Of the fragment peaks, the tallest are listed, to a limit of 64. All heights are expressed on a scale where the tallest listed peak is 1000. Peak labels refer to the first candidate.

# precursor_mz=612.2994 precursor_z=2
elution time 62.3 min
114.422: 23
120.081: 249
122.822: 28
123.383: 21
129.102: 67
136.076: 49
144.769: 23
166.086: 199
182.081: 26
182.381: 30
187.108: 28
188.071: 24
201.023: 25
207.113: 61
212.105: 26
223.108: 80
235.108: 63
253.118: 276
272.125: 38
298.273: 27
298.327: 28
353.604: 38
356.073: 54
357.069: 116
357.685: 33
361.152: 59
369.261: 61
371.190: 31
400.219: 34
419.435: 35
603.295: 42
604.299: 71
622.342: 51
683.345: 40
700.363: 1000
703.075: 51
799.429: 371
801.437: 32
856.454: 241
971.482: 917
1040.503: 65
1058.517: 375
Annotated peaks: 166.09 y1 +F | 253.12 y2 +S | 369.26 b3 +RIV | 700.36 b6 +ESD | 799.43 b7 +V | 400.22 b7²⁺ | 856.45 b8 +G | 971.48 b9 +D | 1058.52 b10 +S | 235.11 y2-H2O | 1040.50 b10-H2O | 603.30 p-H2O²⁺ | 272.13 DVG internal | 120.08 F immonium
First choice: RIVESDVGDSF
Match probability: 99%
Competing matches: none
Mods: none
Formula: C52H82N14O20
Theoretical neutral mass: 1222.5830 Da
Precursor error: +1.0 ppm
Share of listed intensity explained: 77%
Protein match: Tight junction protein 1 (TJP1, Q07157)
Species: Homo sapiens
Neutral mass: 1222.584 Da
Stretches of unproven order: R1-V3, E4-D6

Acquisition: Source species: Homo sapiens. Frozen tumour tissue was homogenised and lysed in CHAPS. MHC I complexes were immunoprecipitated with W6/32, eluted with acid and peptides desalted on C18 stage tips. Runs used a nanoLC Aurora 25 cm C18 column with a 106 min gradient on an Orbitrap Ascend in DDA mode. Sample conditions: material: primary tumor tissue (colon); clinical group: mucinous adenocarcinoma; extract: HLA class I peptides (W6/32 immunoprecipitation). No protease step here; the peptides were measured undigested. Acquisition was done on Orbitrap Ascend.